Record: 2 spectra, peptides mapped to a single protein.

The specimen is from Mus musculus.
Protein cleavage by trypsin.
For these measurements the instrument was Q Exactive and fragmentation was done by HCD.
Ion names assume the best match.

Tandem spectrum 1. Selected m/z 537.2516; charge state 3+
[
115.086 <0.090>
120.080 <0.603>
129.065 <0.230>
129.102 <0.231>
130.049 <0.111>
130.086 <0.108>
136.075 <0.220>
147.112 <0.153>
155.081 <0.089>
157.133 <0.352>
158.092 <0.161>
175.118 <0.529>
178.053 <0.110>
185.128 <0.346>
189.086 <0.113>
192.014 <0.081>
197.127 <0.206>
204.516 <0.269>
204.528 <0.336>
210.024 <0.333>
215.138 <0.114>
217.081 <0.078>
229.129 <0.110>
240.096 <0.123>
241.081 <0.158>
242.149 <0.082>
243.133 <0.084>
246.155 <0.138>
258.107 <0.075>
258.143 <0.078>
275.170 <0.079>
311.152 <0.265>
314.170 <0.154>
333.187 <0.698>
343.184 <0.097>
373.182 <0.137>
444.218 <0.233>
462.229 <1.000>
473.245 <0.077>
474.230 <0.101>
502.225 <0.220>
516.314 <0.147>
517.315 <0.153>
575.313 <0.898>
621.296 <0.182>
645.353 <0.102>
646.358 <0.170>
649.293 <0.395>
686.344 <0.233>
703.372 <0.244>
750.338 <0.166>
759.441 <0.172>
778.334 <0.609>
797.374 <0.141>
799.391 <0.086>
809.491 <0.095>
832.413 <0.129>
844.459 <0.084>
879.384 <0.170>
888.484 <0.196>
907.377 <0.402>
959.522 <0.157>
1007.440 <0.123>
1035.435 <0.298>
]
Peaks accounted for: y1 +R at 175.12; y2 +A at 246.16; y3 +S at 333.19; y4 +E at 462.23; y5 +L at 575.31; y6 +Q at 703.37; y7 +E at 832.41; b2 +SE at 217.08; b3 +R at 373.18; b4 +E at 502.23; b5 +F at 649.29; b6 +Q[+0.9840] at 778.33; b7 +E at 907.38; b8 +Q at 1035.44; y1-NH3 at 158.09; y2-NH3 at 229.13; y4-H2O at 444.22; y6-NH3 at 686.34; y6-H2O++ at 343.18; a2 at 189.09; a4 at 474.23; a5 at 621.30; a6 at 750.34; a7 at 879.38; a8 at 1007.44; internal-LE-CO at 215.14; internal-EQ-H2O at 240.10; internal-QL at 242.15; internal-LE at 243.13; internal-EQ at 258.11; immonium F at 120.08
Proposed peptide: SEREFQ[+0.9840]EQLESAR
ID confidence: 99%

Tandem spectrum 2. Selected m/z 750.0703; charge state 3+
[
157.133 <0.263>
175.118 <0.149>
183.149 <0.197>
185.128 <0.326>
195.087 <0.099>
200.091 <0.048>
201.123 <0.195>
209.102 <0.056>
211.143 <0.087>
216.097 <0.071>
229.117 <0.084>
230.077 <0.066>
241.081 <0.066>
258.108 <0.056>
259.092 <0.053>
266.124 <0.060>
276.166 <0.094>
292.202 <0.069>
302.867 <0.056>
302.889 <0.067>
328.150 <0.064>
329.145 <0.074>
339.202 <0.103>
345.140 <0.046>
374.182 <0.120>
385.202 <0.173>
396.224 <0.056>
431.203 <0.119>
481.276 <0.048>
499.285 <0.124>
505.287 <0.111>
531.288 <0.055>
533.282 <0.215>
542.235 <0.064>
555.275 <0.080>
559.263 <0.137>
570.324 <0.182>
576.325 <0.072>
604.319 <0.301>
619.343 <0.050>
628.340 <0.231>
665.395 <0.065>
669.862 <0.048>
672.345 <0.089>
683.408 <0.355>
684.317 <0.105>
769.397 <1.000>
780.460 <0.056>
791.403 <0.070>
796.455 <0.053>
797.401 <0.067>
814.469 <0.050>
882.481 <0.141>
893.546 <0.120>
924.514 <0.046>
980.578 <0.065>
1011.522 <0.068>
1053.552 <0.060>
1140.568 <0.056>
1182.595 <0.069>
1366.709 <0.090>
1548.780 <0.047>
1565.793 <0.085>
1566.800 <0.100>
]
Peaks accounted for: y3 +HAF at 374.18; y4 +G at 431.20; y5 +Q at 559.26; y6 +L at 672.35; y7 +P at 769.40; y7++ at 385.20; y8 +I at 882.48; y9 +E at 1011.52; y10 +E at 1140.57; y14 at 1565.79; b2 +IA at 185.13; b6 at 570.32; b7 +I at 683.41; b8 +P at 780.46; b9 +L at 893.55; b10 +S at 980.58; b12++ +QE at 619.34; b13 +E at 1366.71; y5-NH3 at 542.24; y14-NH3 at 1548.78; b7-H2O at 665.40; a2 at 157.13; internal-IP-CO at 183.15; internal-GH at 195.09; internal-LS at 201.12; internal-HA at 209.10; internal-IP at 211.14; internal-SQ at 216.10; internal-EE-H2O at 241.08; internal-QE at 258.11; internal-EE at 259.09; internal-GHA at 266.12; internal-AAGE at 329.15; internal-PLQ at 339.20; internal-SQE at 345.14; internal-PLQG at 396.22; internal-PLQGH at 533.28; internal-PLSQE at 555.28; internal-PLQGHA at 604.32; internal-PLSQEE at 684.32; y14 M+1 at 1566.80
Proposed peptide: IAAGEKIPLSQEEIPLQGHAF
ID confidence: 99%

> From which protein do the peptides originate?
Methylcrotonoyl-CoA carboxylase subunit alpha, mitochondrial (Mccc1, Q99MR8).

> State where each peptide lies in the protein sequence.
SEREFQEQLESAR (216-228), IAAGEKIPLSQEEIPLQGHAF (358-378).

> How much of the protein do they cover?
Together they cover 34 out of 717 residues (5%).